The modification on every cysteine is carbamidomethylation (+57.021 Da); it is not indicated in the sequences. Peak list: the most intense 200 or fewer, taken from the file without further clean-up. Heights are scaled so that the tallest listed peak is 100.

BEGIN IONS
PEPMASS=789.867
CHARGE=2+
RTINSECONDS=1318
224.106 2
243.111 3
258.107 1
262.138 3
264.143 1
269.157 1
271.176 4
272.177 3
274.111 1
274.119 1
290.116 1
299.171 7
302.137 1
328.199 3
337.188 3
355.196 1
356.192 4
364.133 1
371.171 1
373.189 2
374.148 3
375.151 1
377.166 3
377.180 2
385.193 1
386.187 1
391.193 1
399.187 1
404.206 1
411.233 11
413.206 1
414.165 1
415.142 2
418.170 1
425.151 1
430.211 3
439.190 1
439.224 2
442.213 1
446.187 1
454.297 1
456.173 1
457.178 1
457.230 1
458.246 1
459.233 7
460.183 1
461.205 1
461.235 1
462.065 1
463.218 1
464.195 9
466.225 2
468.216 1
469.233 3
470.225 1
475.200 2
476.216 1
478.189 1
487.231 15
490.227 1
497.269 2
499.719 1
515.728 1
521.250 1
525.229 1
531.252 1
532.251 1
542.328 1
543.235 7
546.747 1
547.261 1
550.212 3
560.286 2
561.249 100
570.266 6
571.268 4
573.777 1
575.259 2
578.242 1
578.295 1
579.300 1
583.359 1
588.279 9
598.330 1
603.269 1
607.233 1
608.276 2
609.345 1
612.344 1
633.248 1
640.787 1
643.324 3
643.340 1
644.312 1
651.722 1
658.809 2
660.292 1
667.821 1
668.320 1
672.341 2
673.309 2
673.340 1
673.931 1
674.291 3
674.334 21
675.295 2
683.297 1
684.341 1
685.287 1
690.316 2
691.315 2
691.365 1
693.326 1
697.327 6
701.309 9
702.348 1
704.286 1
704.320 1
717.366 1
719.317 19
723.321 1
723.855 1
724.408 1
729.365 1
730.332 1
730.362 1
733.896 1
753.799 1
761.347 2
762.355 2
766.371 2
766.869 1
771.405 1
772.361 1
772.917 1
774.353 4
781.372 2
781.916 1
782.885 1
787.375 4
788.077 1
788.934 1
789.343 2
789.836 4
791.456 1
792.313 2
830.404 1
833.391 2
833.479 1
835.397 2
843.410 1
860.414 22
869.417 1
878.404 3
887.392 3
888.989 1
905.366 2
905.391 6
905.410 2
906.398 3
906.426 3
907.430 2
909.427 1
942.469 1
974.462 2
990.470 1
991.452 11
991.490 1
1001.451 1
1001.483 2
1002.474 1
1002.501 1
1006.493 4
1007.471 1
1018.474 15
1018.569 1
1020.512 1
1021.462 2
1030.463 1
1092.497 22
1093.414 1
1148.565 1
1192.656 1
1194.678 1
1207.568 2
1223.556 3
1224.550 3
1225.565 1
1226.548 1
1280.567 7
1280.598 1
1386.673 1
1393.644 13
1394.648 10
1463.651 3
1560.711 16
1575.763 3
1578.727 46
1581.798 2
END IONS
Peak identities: y2 = 262.138, a4 = 271.176, int. GMT = 290.116, b4 = 299.171, a5 = 328.199, b5 = 356.192, int. MTM = 364.133, y3 = 377.166, int. PSDD = 415.142, y4-H2O = 446.187, y4 = 464.195, b6 = 487.231, y5-H2O = 543.235, y9++ = 546.747, int. MTMW = 550.212, a7 = 560.286, y5 = 561.249, b7-H2O = 570.266, b7-H2O 13C = 571.268, b7 = 588.279, y10-H2O++ = 603.269, y11++ = 640.787, y6 = 674.334, y12++ = 697.327, b8-H2O = 701.309, b8 = 719.317, y14++ = 761.347, y7 = 860.414, b9-H2O = 887.392, b9 = 905.410, y8 = 991.452, b10 = 1018.474, y9 = 1092.497, y10 = 1223.556, y10 13C = 1224.550, y11 = 1280.567, y12 = 1393.644, y12 13C = 1394.648, prec = 1578.727
Top candidate: GGALGMTMWLPSDDK
Probability: 99%
Modifications: none
Molecular formula: C68H107N17O22S2
Theoretical neutral mass: 1577.7218 Da
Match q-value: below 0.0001
Protein: ATP-dependent zinc metalloprotease FtsH (ftsH, B2UMY1)
Location: 581-595
Taxon: Akkermansia muciniphila
Residues the ladder does not order: G2-A3, D14-K15
Looks chimeric with: MLQEAVDALFDNGR (2+), giving b3 = 373.189, y5 = 608.276, b6 = 672.341, y8 = 907.430, y9 = 1006.493

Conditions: Sample from Akkermansia muciniphila ATCC BAA-835. Recorded for this sample: strain: ATCC BAA-835; treatment: monoculture; medium: BHI base medium; material: cell pellet; time: 24 h. The protease here was trypsin. MS/MS acquired on timsTOF Pro.